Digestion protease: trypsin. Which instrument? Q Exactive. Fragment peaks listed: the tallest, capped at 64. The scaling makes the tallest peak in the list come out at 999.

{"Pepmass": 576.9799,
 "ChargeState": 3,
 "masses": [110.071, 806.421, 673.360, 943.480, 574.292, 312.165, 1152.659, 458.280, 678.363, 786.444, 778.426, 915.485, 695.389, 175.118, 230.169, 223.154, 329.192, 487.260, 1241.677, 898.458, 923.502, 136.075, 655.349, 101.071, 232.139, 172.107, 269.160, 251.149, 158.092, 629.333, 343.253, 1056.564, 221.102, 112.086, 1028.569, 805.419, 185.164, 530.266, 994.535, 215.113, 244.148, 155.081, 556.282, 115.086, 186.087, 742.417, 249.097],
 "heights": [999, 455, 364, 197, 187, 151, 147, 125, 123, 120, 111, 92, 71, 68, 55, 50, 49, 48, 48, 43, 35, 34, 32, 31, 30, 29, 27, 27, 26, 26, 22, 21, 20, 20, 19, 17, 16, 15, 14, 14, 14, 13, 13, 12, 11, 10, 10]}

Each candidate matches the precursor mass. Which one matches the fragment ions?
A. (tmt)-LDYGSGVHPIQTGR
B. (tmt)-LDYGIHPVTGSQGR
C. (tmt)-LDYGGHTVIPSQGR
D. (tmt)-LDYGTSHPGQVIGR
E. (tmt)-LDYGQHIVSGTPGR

Option E. Tally of matched b and y ions: 5 for A, 5 for B, 7 for C, 5 for D and 14 for E.

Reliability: 99%
Peak assignments: y1 = 175.118; y2 = 232.139; y3 = 329.192; y5 = 487.260; y6 = 574.292; y7 = 673.360; y8 = 786.444; y9 = 923.502; b1 = 343.253; b2 = 458.280; b4 = 678.363; b5 = 806.421; b6 = 943.480; b7 = 1056.564; y1-NH3 = 158.092; y2-NH3 = 215.113; y3-NH3 = 312.165; y6-H2O = 556.282; y7-H2O = 655.349; a5 = 778.426; a6 = 915.485; a7 = 1028.569; internal PG = 155.081; internal GQ = 186.087; internal HI-CO = 223.154; internal HI = 251.149; imm. Q = 101.071; imm. H = 110.071; imm. R-NH3 = 112.086; imm. Y = 136.075; intact tag = 230.169